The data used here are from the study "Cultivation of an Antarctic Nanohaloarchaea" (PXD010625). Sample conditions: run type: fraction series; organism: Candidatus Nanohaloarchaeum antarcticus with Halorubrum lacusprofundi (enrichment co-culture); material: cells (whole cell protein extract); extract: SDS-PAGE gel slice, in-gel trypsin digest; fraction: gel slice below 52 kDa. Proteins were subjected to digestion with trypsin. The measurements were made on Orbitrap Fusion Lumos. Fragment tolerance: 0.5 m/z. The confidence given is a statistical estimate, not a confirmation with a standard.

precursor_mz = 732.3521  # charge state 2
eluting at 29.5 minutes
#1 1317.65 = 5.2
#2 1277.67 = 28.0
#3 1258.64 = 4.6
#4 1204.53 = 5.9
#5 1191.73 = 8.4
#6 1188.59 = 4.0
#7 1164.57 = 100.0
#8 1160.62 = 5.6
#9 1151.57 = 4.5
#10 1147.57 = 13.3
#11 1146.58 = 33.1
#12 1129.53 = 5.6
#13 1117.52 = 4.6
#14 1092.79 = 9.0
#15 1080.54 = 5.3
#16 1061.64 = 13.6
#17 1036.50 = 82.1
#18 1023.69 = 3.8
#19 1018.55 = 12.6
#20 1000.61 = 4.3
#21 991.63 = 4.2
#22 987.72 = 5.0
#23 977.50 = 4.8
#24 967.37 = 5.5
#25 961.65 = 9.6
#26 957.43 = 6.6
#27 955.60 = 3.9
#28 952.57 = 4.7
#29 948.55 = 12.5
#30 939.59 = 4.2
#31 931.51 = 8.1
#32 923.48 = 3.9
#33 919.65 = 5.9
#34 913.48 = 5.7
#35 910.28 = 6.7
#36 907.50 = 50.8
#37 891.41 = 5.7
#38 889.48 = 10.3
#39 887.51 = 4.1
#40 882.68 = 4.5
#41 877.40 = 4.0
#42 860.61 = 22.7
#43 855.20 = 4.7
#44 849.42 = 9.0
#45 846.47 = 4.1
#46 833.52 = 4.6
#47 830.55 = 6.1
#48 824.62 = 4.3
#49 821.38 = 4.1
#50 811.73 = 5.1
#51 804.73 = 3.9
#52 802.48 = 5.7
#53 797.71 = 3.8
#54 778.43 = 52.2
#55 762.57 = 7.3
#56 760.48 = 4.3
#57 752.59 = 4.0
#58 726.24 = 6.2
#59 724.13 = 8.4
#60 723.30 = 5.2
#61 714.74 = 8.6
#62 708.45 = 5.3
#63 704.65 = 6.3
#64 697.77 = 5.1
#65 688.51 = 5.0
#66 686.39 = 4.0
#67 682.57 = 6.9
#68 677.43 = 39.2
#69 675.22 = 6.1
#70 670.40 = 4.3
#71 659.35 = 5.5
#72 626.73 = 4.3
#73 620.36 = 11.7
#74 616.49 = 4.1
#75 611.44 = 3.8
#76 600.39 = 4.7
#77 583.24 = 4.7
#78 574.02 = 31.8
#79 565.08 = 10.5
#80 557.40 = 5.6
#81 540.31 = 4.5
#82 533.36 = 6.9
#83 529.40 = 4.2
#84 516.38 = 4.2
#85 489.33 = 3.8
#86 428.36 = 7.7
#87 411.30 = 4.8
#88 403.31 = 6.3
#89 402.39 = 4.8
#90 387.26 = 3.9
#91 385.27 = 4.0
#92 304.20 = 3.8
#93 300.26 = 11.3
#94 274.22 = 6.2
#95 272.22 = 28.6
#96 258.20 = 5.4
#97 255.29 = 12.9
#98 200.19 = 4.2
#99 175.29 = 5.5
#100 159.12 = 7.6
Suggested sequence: WLQEETGSMQVR 99%
Mods: none
Elemental formula: C62H98N18O21S
Precursor error: +1.5 ppm
Residues the ladder does not order: none
Explained peaks: y10 = 1164.57; y9 = 1036.50; y7 = 778.43; y8 = 907.50; y6 = 677.43; y10-H2O = 1146.58; y10-H2O++ = 574.02; a2 = 272.22; y11 = 1277.67; y9-H2O = 1018.55; y5 = 620.36; b2 = 300.26; y8-H2O = 889.48; b8 = 931.51; b3 = 428.36; y4 = 533.36; y2 = 274.22; b8-H2O = 913.48; b4 = 557.40; y6-H2O = 659.35; y1 = 175.29; y3 = 402.39; b3-NH3 = 411.30; b4-NH3 = 540.31; y7-H2O = 760.48; a4 = 529.40; y4-NH3 = 516.38; y3-NH3 = 385.27; b5 = 686.39